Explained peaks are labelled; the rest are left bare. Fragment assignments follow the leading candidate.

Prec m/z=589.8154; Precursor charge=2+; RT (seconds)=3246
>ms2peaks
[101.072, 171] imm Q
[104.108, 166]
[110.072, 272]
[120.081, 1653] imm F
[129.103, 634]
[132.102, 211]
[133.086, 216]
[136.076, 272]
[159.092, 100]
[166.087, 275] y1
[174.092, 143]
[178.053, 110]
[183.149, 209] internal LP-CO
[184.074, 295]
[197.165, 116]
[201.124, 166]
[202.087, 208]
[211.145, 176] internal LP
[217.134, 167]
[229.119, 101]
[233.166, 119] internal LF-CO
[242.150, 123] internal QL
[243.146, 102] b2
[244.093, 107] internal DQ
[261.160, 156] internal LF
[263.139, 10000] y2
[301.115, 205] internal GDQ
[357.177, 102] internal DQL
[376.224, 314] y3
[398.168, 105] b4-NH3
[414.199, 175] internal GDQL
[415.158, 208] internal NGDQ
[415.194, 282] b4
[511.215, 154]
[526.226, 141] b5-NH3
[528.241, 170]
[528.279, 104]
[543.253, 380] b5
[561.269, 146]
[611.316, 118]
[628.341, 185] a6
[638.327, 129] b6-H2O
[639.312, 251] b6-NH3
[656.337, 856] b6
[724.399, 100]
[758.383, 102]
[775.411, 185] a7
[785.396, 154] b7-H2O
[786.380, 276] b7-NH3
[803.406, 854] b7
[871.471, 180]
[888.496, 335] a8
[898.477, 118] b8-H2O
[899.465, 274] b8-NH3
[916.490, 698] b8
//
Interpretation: KNGDQLFLPF, probability 99%
Calculated mass: 1177.6132 Da; Precursor error: +2.6 ppm; Share of listed intensity explained: 82%; Cleavages seen: 7 of 9; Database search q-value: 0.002; Neutral mass: 1177.616 Da; Peptide ends: one end was not made by the enzyme

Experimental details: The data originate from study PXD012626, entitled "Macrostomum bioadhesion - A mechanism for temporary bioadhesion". The sample analysed here came from Macrostomum lignano. The peptides result from digestion with Lys-N. Instrument = Q Exactive; fragmentation = HCD.